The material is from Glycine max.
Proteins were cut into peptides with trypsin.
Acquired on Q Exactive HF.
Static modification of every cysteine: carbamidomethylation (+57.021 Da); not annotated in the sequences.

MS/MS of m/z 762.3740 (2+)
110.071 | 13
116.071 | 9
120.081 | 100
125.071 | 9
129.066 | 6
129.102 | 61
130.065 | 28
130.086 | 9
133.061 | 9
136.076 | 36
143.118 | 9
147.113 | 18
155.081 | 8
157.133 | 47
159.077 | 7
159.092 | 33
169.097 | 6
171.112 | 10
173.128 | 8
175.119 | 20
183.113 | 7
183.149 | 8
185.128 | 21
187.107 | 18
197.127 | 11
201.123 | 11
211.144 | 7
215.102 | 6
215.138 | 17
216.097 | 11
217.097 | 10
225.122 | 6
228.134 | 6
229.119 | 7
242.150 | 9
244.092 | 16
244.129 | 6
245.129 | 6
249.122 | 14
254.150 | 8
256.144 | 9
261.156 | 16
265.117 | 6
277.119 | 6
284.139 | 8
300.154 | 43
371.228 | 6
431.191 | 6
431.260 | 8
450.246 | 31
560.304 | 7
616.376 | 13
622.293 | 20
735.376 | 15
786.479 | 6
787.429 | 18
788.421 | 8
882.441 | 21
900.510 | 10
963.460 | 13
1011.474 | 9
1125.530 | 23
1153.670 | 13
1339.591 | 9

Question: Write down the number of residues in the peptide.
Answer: 14 amino acid residues.

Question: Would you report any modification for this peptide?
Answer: None to report.

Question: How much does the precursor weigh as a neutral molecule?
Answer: Evaluating 2 × (m/z − 1.00728) gives 1522.733 Da.

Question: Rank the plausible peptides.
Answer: {"AIDVNEFLGDFGAR": 0.90}

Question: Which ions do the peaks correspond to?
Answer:
* 120.081 = F immonium
* 157.133 = a2
* 300.154 = b3
* 450.246 = y4
* 1125.530 = y10
* 185.128 = b2
* 882.441 = y8
* 622.293 = y6
* 175.119 = y1
* 735.376 = y7
Further peaks fit a co-eluting peptide: DQGGCGSCWAFSAIGAVEGINK (3+), giving y1 147.113, b2 244.092, y2 261.156, y4 431.260, y5 560.304, y8 787.429, y9 900.510